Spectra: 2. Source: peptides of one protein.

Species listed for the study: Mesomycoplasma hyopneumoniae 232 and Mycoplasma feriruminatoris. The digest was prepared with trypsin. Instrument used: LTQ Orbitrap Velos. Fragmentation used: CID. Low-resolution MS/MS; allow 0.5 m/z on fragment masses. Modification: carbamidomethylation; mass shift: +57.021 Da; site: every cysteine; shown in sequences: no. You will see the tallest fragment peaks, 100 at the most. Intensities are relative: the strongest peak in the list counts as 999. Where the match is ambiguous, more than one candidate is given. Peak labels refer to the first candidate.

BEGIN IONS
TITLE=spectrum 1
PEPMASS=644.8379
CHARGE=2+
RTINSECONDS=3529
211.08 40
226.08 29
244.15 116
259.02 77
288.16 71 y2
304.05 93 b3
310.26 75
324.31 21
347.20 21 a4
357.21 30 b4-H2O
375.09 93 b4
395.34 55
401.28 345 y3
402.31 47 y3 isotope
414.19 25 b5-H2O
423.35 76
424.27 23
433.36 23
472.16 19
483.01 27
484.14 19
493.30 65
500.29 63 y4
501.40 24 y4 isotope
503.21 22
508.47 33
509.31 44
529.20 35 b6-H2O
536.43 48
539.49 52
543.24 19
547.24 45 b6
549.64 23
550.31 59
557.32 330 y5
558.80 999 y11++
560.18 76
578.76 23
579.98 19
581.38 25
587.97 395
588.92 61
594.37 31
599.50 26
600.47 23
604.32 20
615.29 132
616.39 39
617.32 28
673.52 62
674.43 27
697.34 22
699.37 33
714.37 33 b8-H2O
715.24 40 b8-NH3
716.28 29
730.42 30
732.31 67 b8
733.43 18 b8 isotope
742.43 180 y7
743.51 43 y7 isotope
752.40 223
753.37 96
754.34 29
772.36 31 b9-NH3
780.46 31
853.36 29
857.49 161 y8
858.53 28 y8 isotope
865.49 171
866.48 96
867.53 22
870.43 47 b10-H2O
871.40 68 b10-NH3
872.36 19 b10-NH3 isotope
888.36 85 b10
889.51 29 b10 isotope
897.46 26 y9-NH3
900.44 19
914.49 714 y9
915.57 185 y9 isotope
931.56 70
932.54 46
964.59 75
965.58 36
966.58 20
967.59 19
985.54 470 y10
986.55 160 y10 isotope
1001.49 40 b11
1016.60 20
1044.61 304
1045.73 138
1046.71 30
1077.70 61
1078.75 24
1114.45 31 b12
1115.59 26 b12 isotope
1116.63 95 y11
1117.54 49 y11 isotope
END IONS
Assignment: TAMAGDNAGVLLR (0.99)

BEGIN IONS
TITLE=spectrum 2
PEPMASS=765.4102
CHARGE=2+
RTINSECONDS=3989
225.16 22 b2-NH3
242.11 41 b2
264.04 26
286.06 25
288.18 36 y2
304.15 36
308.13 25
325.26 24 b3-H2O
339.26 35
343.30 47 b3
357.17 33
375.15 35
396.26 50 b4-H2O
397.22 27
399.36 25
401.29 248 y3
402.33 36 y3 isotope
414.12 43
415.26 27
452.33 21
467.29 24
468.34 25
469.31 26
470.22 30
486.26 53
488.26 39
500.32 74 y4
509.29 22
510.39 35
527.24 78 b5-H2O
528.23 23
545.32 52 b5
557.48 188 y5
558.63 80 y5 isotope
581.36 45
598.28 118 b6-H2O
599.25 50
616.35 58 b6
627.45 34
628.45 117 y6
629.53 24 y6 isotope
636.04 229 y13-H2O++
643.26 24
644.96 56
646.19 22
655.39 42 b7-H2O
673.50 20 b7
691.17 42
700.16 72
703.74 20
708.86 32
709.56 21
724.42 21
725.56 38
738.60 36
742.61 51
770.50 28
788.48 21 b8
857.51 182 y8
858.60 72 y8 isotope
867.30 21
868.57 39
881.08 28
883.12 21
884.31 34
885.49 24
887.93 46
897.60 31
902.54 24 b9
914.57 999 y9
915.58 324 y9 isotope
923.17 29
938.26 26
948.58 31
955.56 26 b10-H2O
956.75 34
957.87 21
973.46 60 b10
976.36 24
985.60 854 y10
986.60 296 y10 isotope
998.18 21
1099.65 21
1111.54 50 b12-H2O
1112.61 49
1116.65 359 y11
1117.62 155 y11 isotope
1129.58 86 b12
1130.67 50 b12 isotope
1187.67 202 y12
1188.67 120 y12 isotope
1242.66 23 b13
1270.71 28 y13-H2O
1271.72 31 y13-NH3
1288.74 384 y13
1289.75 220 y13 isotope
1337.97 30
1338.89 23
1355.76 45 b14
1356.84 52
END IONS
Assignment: LQTAMAGDNAGVLLR (0.99)

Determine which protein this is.
Elongation factor Tu (tuf, Q600B6, Mesomycoplasma hyopneumoniae).

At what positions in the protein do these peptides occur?
LQTAMAGDNAGVLLR (274-288), TAMAGDNAGVLLR (276-288).

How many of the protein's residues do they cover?
Together they cover 15 out of 402 residues (4%).